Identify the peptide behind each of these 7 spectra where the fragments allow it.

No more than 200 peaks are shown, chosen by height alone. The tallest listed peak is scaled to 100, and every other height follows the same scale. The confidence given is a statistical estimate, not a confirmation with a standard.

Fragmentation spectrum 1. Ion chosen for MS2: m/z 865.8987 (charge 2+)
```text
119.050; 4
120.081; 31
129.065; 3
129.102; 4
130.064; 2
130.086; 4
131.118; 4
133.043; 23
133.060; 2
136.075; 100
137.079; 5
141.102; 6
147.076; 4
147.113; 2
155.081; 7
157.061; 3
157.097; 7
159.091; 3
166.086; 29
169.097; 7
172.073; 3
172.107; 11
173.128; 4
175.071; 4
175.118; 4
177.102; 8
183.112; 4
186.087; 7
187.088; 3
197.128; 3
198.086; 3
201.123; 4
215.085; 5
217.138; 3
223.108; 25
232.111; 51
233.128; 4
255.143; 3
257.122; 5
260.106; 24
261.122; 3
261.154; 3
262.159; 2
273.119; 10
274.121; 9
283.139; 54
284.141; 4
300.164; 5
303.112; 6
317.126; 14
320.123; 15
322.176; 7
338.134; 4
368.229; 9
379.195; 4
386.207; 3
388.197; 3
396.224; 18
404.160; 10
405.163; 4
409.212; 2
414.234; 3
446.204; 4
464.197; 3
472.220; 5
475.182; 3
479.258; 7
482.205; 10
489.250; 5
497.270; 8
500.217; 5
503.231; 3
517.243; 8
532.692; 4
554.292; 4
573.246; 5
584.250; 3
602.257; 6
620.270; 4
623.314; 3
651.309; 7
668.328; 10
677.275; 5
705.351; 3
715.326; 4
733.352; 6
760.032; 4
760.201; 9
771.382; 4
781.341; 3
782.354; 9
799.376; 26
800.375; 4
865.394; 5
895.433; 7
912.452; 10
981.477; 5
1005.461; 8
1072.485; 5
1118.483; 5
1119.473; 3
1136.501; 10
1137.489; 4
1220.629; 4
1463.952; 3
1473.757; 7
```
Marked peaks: imm(F) at 120.081, imm(C(cam)) at 133.043, imm(Y) at 136.075, imm(Y) iso1 at 137.079, a2+ at 147.076, b2-H2O+ at 157.061, y1+ at 166.086, b2+ at 175.071, y2+ at 223.108, internal-TGN at 273.119, internal-PGQ at 283.139, internal-PGQ iso1 at 284.141, internal-GNM at 303.112, internal-C(cam)VG at 317.126, b3-H2O+ at 320.123, y3+ at 322.176, b3+ at 338.134, internal-PGQI at 396.224, internal-TGNM at 404.160, internal-MIC(cam) at 405.163, internal-YPGQ at 446.204, y4-H2O+ at 464.197, y4+ at 482.205, internal-PGQIT at 497.270, internal-PGQITG at 554.292, b6-H2O+ at 602.257, b6+ at 620.270, a7+ at 705.351, b7+ at 733.352, b10+ at 1005.461, b11-H2O+ at 1118.483, b11+ at 1136.501
Sequence: SSYPGQITGNMIC(cam)VGF 99%

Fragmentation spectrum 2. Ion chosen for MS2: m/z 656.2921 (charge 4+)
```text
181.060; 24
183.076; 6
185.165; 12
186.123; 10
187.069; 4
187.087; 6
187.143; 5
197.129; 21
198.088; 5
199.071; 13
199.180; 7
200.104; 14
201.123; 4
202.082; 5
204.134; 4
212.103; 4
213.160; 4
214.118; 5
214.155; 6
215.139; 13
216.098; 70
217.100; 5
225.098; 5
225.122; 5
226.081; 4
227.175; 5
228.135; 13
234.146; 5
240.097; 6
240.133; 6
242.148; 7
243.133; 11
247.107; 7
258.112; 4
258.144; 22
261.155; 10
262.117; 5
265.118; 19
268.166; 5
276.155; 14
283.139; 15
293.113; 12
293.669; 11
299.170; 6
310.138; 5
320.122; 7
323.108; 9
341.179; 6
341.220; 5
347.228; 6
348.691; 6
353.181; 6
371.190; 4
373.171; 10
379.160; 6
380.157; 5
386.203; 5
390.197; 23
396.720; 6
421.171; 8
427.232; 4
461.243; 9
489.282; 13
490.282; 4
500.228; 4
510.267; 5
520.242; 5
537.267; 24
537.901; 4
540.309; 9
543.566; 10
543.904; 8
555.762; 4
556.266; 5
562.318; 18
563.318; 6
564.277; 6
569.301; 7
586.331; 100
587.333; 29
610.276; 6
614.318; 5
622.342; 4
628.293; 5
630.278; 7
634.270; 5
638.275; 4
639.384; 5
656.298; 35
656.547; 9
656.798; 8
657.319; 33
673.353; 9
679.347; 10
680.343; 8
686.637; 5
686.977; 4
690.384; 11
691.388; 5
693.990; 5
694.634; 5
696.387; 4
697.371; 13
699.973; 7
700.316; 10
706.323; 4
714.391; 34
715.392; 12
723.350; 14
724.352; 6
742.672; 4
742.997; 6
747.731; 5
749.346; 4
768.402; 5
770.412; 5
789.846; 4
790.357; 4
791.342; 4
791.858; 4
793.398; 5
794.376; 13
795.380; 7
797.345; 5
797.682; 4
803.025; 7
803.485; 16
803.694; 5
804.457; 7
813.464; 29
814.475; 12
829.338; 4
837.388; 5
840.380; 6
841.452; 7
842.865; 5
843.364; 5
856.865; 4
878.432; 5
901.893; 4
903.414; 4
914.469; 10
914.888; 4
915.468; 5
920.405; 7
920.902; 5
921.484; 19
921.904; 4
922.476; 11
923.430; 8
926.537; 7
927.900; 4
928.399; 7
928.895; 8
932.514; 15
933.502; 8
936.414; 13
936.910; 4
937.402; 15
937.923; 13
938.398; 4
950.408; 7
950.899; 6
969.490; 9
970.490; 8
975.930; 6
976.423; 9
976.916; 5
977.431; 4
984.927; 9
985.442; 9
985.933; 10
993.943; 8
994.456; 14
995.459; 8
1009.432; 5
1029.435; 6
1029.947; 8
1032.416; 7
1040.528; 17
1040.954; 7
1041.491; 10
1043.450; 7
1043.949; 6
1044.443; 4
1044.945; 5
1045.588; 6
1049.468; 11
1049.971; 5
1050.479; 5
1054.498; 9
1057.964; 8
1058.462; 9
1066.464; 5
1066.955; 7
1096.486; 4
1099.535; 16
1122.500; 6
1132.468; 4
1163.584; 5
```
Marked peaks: y3-NH3++ at 187.087, b2-H2O+ at 198.088, b2-NH3+ at 199.071, b2+ at 216.098, b2+ iso1 at 217.100, y2-H2O+ at 258.144, y2+ at 276.155, internal-EQL-H2O at 353.181, internal-EQL at 371.190, y3-NH3+ at 373.171, b3+ at 379.160, y3+ at 390.197, internal-QYE at 421.171, y4-NH3+ at 520.242, y4+ at 537.267, b13+++ at 543.566, b13+++ iso1 at 543.904, b15+++ at 610.276, y5-NH3+ at 706.323, y5+ at 723.350, y5+ iso1 at 724.352, b6+ at 749.346, y6+ at 794.376, y6+ iso1 at 795.380, y19+++ at 803.025, y14++ at 901.893, b15++ at 914.888, y7+ at 923.430, y15-H2O++ at 928.399, y15-H2O++ iso1 at 928.895, y15++ at 937.402, b16++ at 950.408, y16-H2O++ at 984.927, y16-NH3++ at 985.442, y16++ at 993.943, y8+ at 994.456, y8+ iso1 at 995.459, b17++ at 1043.450, b17++ iso1 at 1043.949, b17++ iso2 at 1044.443, b17++ iso3 at 1044.945, y17-NH3++ at 1049.468, y17-NH3++ iso1 at 1049.971, y17-NH3++ iso2 at 1050.479, y17++ at 1057.964, y17++ iso1 at 1058.462, y18++ at 1122.500
Sequence: SQYEQLAEQNRKDAEAWFNEK + a calcium ion in place of two protons (+37.947 Da) (site open) 90%

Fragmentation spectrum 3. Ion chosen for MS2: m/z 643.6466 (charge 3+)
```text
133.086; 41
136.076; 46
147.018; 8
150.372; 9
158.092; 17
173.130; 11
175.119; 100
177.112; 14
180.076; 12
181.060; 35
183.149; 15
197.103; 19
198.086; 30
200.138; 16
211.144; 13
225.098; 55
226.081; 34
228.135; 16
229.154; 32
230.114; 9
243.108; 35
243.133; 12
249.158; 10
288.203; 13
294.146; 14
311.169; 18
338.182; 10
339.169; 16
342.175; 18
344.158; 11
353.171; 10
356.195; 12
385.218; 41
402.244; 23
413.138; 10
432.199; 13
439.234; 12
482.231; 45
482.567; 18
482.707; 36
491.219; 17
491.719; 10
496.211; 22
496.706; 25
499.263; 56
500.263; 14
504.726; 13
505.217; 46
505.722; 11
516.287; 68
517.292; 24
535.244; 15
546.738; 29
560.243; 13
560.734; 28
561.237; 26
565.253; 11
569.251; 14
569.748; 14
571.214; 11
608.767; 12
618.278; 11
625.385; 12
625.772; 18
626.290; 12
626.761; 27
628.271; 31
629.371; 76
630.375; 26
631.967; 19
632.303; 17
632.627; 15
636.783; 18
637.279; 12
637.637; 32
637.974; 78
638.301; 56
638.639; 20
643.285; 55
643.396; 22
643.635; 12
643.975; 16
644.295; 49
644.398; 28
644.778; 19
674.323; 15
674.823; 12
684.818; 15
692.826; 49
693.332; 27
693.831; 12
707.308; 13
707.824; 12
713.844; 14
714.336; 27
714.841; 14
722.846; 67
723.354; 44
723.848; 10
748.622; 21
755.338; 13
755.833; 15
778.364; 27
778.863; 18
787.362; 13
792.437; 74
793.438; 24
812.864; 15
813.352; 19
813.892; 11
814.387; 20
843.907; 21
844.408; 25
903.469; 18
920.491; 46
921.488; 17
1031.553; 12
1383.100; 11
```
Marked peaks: imm(Y) at 136.076, y1-NH3+ at 158.092, y1+ at 175.119, internal-PL-CO at 183.149, internal-NL-CO at 200.138, internal-PL at 211.144, b2-H2O+ at 225.098, b2-NH3+ at 226.081, internal-NL at 228.135, b2+ at 243.108, internal-LE at 243.133, y2+ at 288.203, b3-H2O+ at 338.182, b3-NH3+ at 339.169, internal-INN at 342.175, b3+ at 356.195, y3-NH3+ at 385.218, y3+ at 402.244, y4-NH3+ at 499.263, y4-NH3+ iso1 at 500.263, y4+ at 516.287, y4+ iso1 at 517.292, y8-H2O++ at 535.244, b5-NH3+ at 565.253, y9-H2O++ at 608.767, y5+ at 629.371, y5+ iso1 at 630.375, precursor-H2O+++ at 637.637, precursor-NH3+++ at 637.974, y10++ at 674.323, y10++ iso1 at 674.823, y11-H2O++ at 713.844, y11-NH3++ at 714.336, y11-NH3++ iso1 at 714.841, y11++ at 722.846, y11++ iso1 at 723.354, y12-H2O++ at 778.364, y12-H2O++ iso1 at 778.863, y12++ at 787.362, y6+ at 792.437, y6+ iso1 at 793.438, y13++ at 843.907, y13++ iso1 at 844.408, y7-NH3+ at 903.469, y7+ at 920.491, y7+ iso1 at 921.488
Sequence: QNLEPLFEQYINNLR plus a potassium ion in place of a proton (+37.956 Da), site not determined 90%

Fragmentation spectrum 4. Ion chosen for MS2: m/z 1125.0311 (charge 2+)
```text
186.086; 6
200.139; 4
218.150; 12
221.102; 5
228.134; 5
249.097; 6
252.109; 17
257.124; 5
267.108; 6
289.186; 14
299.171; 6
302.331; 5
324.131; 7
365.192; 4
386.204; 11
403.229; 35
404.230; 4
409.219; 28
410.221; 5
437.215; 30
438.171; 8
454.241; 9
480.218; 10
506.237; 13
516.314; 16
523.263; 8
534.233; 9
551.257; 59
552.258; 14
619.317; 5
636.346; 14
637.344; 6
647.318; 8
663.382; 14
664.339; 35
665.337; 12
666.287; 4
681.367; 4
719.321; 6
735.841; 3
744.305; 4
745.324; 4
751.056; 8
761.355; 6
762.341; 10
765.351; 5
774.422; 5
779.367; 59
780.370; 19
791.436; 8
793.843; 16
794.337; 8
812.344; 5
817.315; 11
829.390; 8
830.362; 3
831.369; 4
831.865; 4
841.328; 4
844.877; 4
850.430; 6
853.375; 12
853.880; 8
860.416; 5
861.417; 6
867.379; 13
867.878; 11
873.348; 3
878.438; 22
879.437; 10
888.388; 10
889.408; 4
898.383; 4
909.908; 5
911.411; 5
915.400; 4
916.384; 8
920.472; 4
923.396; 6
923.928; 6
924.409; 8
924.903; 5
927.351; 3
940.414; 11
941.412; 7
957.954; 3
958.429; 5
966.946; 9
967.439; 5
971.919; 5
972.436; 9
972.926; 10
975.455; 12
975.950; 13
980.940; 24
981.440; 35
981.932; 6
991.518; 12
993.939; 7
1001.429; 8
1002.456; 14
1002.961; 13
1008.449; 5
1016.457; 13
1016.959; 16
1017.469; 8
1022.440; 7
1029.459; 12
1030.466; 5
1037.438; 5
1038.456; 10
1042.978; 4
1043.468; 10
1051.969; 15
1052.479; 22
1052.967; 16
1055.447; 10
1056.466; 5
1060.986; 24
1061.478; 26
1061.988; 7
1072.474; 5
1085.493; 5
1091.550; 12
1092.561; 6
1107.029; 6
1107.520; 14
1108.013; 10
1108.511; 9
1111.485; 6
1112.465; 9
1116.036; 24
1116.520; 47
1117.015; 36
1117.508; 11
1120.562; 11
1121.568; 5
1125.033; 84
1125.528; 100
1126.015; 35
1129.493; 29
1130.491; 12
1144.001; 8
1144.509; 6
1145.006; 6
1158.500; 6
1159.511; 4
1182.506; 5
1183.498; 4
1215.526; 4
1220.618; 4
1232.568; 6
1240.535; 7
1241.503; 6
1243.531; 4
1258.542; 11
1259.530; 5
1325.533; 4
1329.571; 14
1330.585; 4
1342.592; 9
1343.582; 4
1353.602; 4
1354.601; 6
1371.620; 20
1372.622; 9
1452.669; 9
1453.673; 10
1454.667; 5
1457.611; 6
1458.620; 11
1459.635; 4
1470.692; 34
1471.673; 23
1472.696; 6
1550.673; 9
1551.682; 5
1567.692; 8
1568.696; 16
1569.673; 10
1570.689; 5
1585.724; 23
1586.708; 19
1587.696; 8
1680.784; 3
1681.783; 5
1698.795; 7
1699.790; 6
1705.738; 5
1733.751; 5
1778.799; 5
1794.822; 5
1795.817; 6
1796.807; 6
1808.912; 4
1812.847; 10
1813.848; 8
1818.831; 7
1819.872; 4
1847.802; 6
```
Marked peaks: internal-NA at 186.086, y2-H2O+ at 200.139, y2+ at 218.150, internal-NI at 228.134, internal-EH-H2O at 249.097, internal-HN at 252.109, internal-NAA at 257.124, internal-EH at 267.108, y3+ at 289.186, internal-INA at 299.171, internal-GEH at 324.131, internal-HNI at 365.192, y4-NH3+ at 386.204, y4+ at 403.229, y4+ iso1 at 404.230, a4+ at 409.219, a4+ iso1 at 410.221, b4+ at 437.215, internal-GEHN at 438.171, internal-HNID at 480.218, y5+ at 516.314, a5+ at 523.263, b5-NH3+ at 534.233, b5+ at 551.257, b5+ iso1 at 552.258, a6+ at 636.346, a6+ iso1 at 637.344, b6-NH3+ at 647.318, y6+ at 663.382, b6+ at 664.339, b6+ iso1 at 665.337, y13++ at 735.841, b7-H2O+ at 761.355, b7-NH3+ at 762.341, y7-NH3+ at 774.422, b7+ at 779.367, b7+ iso1 at 780.370, y7+ at 791.436, b14++ at 793.843, b14++ iso1 at 794.337, b8-H2O+ at 860.416, b8-NH3+ at 861.417, b15++ at 867.379, b15++ iso1 at 867.878, b8+ at 878.438, b8+ iso1 at 879.437, b16-NH3++ at 915.400, y8+ at 920.472, b16++ at 923.928, y17-NH3++ at 966.946, y17-NH3++ iso1 at 967.439, b17-NH3++ at 972.436, y17++ at 975.455, y17++ iso1 at 975.950, b17++ at 980.940, b17++ iso1 at 981.440, b9+ at 991.518, b18++ at 1016.457, b18++ iso1 at 1016.959, b18++ iso2 at 1017.469, b19-H2O++ at 1042.978, b19-NH3++ at 1043.468, b19++ at 1051.969, b19++ iso1 at 1052.479, y10+ at 1091.550, y10+ iso1 at 1092.561, precursor-H2O++ at 1116.036, precursor-NH3++ at 1116.520, precursor-NH3++ iso1 at 1117.015, precursor-NH3++ iso2 at 1117.508, precursor++ at 1125.033, precursor++ iso1 at 1125.528, b11+ at 1215.526, y11-H2O+ at 1240.535, y11-NH3+ at 1241.503, y11+ at 1258.542, b12+ at 1329.571, b12+ iso1 at 1330.585, y12-H2O+ at 1353.602, y12-NH3+ at 1354.601, y12+ at 1371.620, y12+ iso1 at 1372.622, y13-H2O+ at 1452.669, y13-NH3+ at 1453.673, y13-NH3+ iso1 at 1454.667, b13+ at 1458.620, b13+ iso1 at 1459.635, y13+ at 1470.692, y14-H2O+ at 1567.692, b14-NH3+ at 1569.673, b14-NH3+ iso1 at 1570.689, y14+ at 1585.724, y15-H2O+ at 1680.784, y15-NH3+ at 1681.783, y15+ at 1698.795, y15+ iso1 at 1699.790, b15+ at 1733.751, y16-H2O+ at 1794.822, y16-H2O+ iso1 at 1795.817, y16-H2O+ iso2 at 1796.807, y16+ at 1812.847, y16+ iso1 at 1813.848
Sequence: LGEHNIDVLEGNEQFINAAK, carrying a potassium ion in place of a proton (+37.956 Da) at an undetermined site 90%

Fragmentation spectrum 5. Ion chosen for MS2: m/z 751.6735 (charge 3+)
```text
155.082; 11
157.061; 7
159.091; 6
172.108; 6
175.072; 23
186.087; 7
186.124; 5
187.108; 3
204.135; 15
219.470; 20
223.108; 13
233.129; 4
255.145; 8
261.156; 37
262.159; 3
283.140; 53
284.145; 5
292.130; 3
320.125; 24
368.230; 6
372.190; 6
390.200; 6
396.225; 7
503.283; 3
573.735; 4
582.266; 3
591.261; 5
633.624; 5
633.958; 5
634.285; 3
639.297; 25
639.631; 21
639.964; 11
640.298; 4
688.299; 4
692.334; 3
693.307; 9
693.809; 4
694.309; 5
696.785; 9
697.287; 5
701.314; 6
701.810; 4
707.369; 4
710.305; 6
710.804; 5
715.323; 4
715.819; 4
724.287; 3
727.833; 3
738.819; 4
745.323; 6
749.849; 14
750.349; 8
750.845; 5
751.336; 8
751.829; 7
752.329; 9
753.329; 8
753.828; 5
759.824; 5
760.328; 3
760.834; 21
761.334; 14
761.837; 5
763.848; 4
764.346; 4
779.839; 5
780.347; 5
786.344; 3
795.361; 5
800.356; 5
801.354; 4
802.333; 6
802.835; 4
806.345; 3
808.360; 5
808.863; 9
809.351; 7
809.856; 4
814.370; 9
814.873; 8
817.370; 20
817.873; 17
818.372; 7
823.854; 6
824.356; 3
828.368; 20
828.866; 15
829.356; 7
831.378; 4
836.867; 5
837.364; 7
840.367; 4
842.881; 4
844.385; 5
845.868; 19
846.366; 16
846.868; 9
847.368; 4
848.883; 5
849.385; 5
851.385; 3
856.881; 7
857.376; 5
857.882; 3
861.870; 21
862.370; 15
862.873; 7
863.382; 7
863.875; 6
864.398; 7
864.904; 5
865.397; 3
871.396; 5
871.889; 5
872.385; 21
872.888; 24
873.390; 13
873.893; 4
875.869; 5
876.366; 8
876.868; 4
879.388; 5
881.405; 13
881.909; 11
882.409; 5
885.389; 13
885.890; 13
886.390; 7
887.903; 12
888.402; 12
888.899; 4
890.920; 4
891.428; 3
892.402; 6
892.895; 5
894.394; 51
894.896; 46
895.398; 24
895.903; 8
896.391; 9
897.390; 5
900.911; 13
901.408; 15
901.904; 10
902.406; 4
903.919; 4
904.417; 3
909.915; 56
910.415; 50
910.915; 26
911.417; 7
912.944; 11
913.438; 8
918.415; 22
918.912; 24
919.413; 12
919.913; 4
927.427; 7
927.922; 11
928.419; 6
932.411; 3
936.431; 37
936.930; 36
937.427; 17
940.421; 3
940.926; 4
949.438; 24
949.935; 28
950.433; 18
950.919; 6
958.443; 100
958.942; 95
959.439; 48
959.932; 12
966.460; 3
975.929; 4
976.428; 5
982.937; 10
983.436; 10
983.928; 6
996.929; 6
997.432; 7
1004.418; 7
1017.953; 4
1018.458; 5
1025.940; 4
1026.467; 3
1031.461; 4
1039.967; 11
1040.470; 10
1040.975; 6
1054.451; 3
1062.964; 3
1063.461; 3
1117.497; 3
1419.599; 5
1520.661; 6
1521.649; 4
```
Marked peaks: no assignments
Sequence: no peptide assigned

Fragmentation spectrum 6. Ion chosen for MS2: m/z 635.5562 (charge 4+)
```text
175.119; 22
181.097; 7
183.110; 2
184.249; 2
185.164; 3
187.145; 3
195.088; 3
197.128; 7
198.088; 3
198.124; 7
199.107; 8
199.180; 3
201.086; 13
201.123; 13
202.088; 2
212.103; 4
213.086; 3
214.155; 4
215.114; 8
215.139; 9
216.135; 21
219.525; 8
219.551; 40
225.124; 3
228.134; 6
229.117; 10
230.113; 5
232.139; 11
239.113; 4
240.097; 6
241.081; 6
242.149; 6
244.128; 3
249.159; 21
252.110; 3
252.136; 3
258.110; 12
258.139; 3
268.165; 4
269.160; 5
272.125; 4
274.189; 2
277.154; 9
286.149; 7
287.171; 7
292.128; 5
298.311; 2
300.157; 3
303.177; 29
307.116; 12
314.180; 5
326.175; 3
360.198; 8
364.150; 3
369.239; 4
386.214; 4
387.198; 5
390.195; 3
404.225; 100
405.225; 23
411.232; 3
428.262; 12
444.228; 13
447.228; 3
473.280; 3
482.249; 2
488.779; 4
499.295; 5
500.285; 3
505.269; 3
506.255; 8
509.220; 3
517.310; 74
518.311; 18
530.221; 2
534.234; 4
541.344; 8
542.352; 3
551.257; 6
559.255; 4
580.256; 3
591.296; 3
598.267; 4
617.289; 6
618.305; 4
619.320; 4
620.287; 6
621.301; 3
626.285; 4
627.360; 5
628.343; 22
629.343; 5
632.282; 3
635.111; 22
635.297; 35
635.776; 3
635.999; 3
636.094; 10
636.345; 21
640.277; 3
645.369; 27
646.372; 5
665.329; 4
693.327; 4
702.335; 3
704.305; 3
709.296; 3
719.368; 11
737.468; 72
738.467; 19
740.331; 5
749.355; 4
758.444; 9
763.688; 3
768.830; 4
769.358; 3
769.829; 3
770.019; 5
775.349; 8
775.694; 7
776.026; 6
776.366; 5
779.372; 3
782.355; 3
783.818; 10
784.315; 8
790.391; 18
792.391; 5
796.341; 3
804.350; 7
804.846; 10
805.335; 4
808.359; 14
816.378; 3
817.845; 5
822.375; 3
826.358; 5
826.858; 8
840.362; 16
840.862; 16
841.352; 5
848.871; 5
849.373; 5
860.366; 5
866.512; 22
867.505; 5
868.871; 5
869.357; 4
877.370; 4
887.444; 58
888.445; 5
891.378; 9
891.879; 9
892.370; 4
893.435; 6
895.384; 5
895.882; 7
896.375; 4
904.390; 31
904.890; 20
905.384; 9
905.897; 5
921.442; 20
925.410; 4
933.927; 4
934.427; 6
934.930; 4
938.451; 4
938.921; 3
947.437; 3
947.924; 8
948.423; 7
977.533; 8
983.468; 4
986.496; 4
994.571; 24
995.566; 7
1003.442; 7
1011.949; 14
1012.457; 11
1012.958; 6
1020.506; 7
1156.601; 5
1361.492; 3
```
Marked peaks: y1+ at 175.119, b2-H2O+ at 198.124, b2-NH3+ at 199.107, internal-TAG-H2O at 212.103, y2-NH3+ at 215.114, b2+ at 216.135, internal-TAG at 230.113, y2+ at 232.139, b5++ at 244.128, b3-H2O+ at 269.160, internal-AEA at 272.125, y3-NH3+ at 286.149, b3+ at 287.171, y3+ at 303.177, y6-H2O++ at 314.180, y4-H2O+ at 386.214, y4-NH3+ at 387.198, y4+ at 404.225, y4+ iso1 at 405.225, y5-H2O+ at 499.295, y5-NH3+ at 500.285, b9++ at 509.220, y5+ at 517.310, y5+ iso1 at 518.311, y6-H2O+ at 627.360, y6-NH3+ at 628.343, y6-NH3+ iso1 at 629.343, b16+++ at 632.282, y6+ at 645.369, y6+ iso1 at 646.372, y7+ at 758.444, b20+++ at 770.019, b14-H2O++ at 817.845, b14++ at 826.858, b15++ at 891.378, b15++ iso1 at 891.879, b16-H2O++ at 938.921, b16++ at 947.924, b16++ iso1 at 948.423, b17-NH3++ at 1003.442, b17++ at 1011.949, b17++ iso1 at 1012.457, b17++ iso2 at 1012.958
Sequence: SKAEAESLYQSKYEELQITAGR and a calcium ion in place of two protons (+37.947 Da), position not fixed by the fragments 40%

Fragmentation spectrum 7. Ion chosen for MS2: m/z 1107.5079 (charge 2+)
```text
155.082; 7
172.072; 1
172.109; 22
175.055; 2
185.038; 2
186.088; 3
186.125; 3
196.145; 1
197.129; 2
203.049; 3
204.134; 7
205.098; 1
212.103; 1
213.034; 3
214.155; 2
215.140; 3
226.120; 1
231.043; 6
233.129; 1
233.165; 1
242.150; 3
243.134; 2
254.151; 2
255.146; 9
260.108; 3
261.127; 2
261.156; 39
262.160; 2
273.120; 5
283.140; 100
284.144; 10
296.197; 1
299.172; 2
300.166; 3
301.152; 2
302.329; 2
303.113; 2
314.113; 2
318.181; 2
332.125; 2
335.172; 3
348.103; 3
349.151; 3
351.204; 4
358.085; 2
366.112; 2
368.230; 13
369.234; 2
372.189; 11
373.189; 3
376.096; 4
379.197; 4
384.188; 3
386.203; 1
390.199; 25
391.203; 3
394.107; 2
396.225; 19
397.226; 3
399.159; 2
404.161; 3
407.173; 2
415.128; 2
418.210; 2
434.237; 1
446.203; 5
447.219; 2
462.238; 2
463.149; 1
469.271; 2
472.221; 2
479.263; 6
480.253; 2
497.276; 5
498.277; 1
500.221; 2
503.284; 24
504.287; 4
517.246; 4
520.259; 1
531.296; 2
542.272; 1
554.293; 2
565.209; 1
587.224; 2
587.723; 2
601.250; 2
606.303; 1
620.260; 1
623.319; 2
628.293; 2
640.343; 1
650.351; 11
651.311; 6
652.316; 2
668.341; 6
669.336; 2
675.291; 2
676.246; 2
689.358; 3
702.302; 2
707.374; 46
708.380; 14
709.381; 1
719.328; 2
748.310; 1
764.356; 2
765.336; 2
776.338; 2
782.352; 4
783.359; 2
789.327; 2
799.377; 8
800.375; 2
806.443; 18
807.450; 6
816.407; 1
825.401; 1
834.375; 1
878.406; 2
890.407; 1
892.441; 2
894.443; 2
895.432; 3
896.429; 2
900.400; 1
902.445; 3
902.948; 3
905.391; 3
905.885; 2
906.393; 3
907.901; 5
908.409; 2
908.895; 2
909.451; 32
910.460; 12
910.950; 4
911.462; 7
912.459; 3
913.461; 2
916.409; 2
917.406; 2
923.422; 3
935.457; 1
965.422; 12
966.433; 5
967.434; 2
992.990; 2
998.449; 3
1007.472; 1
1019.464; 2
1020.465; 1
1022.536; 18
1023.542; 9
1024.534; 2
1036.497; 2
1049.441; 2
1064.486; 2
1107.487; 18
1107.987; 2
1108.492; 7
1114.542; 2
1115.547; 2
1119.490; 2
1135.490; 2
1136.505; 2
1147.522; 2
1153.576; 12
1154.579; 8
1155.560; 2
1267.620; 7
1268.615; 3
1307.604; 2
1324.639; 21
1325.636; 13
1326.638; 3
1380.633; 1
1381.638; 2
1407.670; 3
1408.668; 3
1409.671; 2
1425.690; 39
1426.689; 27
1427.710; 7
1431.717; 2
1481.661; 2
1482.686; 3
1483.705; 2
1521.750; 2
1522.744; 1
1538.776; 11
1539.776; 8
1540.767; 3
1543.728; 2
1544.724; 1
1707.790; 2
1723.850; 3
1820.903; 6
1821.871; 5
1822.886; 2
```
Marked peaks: y2-H2O+ at 186.125, y2+ at 204.134, y3+ at 261.156, y3+ iso1 at 262.160, internal-PGQ at 283.140, internal-PGQ iso1 at 284.144, internal-GQI at 299.172, internal-GFL at 318.181, y4-H2O+ at 372.189, internal-IC(cam)V at 373.189, y4+ at 390.199, y4+ iso1 at 391.203, internal-PGQI at 396.225, internal-PGQI iso1 at 397.226, internal-YPGQ at 446.203, internal-PGQIT at 497.276, internal-PGQIT iso1 at 498.277, y5+ at 503.284, y5+ iso1 at 504.287, internal-PGQITG at 554.293, y6+ at 650.351, y7-H2O+ at 689.358, y7+ at 707.374, y7+ iso1 at 708.380, y7+ iso2 at 709.381, y8+ at 806.443, y8+ iso1 at 807.450, y13+ at 1380.633, y13+ iso1 at 1381.638
Sequence: SSYPGQITGN(-nh3)M(ox)IC(cam)VGFLEGGK 20%; else SSYPGQ(-nh3)ITGNM(ox)IC(cam)VGFLEGGK 5%
These differ only in where the modification sits.

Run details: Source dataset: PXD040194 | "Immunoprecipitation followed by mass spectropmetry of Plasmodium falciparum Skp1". The sample under study is from Plasmodium falciparum 3D7. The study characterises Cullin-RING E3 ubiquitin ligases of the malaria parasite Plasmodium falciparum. Protein digestion was performed with trypsin. Spectra were acquired by HCD fragmentation; the instrument was Q Exactive HF.